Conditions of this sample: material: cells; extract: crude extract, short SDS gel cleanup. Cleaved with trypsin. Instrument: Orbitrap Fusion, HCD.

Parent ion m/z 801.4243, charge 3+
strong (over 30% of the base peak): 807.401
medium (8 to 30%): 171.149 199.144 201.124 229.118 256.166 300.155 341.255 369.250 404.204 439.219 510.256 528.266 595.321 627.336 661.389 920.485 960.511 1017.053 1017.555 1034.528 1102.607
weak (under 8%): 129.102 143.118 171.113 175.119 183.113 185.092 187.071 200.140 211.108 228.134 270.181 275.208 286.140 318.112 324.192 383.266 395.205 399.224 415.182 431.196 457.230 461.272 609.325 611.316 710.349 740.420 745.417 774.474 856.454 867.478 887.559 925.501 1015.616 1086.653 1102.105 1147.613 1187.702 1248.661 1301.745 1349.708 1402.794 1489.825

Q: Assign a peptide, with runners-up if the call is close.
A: EVLDAVINAGATTLNIPDTVGYR
Match confidence: 99%

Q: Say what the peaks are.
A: {"175.119": "y1 +R", "395.205": "y3 +GY", "595.321": "y5 +TV", "710.349": "y6 +D", "807.401": "y7 +P", "404.204": "y7^2", "920.485": "y8 +I", "1034.528": "y9 +N", "1147.613": "y10 +L", "1248.661": "y11 +T", "1349.708": "y12 +T", "229.118": "b2 +EV", "457.230": "b4 +LD", "528.266": "b5 +A", "627.336": "b6 +V", "740.420": "b7 +I", "925.501": "b9 +NA", "211.108": "b2-18", "324.192": "b3-18", "439.219": "b4-18", "510.256": "b5-18", "609.325": "b6-18", "201.124": "a2", "143.118": "internal-AV-28", "171.113": "internal-AV", "187.071": "internal-DA", "200.140": "internal-IN-28", "228.134": "internal-IN", "286.140": "internal-DAV", "300.155": "internal-LDA", "399.224": "internal-VLDA"}

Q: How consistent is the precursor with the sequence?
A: Calculated m/z: 801.4236; error: +0.9 ppm.

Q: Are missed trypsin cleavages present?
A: Zero.